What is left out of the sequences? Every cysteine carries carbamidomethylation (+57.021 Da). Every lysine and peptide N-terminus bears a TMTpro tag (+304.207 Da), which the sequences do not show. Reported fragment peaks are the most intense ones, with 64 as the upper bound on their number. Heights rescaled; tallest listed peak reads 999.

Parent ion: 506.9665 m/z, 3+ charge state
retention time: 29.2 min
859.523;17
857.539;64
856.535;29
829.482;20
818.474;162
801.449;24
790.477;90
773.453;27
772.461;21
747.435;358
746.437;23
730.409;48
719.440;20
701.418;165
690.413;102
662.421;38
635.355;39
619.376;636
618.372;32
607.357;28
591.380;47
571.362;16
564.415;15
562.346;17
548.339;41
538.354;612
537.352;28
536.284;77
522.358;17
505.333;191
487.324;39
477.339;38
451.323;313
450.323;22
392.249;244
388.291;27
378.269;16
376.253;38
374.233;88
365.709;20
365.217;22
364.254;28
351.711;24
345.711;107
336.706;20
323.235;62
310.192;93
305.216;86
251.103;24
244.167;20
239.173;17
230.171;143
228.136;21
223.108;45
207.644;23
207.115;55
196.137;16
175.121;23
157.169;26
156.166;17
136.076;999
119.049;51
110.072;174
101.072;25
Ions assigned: y_1 (451.323) | y_2 (538.354) | y_3 (701.418) | y_4 (772.461) | y_5 (829.482) | b_1 (392.249) | b_2 (505.333) | b_3 (619.376) | b_4 (690.413) | b_5 (747.435) | b_6 (818.474) | b_2-H2O (487.324) | b_5-NH3 (730.409) | b_6-NH3 (801.449) | a_1 (364.254) | a_2 (477.339) | a_3 (591.380) | a_4 (662.421) | a_5 (719.440) | a_6 (790.477) | internal YS-CO (223.108) | internal LN (228.136) | internal YS (251.103) | Imm-Y (136.076) | whole tag (305.216)
Top candidate: SLNAGAYSK - very high
Modified residues: only the fixed ones
Theoretical neutral mass: 1517.8699 Da
Bonds covered: 8 of 8
Protein's organism: Mus musculus
Neutral mass: 1517.878 Da
Order not fixed by the main ion series: none

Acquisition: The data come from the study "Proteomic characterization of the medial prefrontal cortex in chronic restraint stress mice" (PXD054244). Sample from Mus musculus. Experimental condition: material: medial prefrontal cortex. Enzyme: trypsin. The instrument in this experiment was Orbitrap Fusion Lumos.